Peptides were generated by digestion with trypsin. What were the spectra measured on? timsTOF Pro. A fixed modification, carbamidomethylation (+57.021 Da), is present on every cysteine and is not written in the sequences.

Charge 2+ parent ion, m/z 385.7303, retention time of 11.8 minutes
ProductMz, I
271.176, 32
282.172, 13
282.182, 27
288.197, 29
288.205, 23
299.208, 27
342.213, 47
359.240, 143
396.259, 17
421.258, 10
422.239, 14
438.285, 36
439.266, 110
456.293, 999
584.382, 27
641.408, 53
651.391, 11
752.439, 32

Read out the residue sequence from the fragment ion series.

Given a precursor m/z of 385.7303 and a charge of 2+, the neutral mass equals 769.446 Da.

y-ion series, C-terminus onward, starting at 19.018 (water plus a proton):
y2 288.205: +269.187 = a gap that could be L/I + R
y3 359.240: +71.035 = A
y4 456.293: +97.053 = P
y5 584.382: +128.089 = K
y6 641.408: +57.026 = G
Between the last y ion and the whole peptide (MH+): 129.05 = E

The steps fix EGKPA(269.187 Da), where a mass stands for residues that they leave open.

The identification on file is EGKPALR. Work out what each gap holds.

269.187 = LR (calculated 269.185)
Peptide mass: 769.445 Da (calculated).

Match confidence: 99%
Fragment ions:
288.205,y2+
359.240,y3+
456.293,y4+
584.382,y5+
641.408,y6+
271.176,y2-NH3+
342.213,y3-NH3+
438.285,y4-H2O+
439.266,y4-NH3+
282.182,internal PAL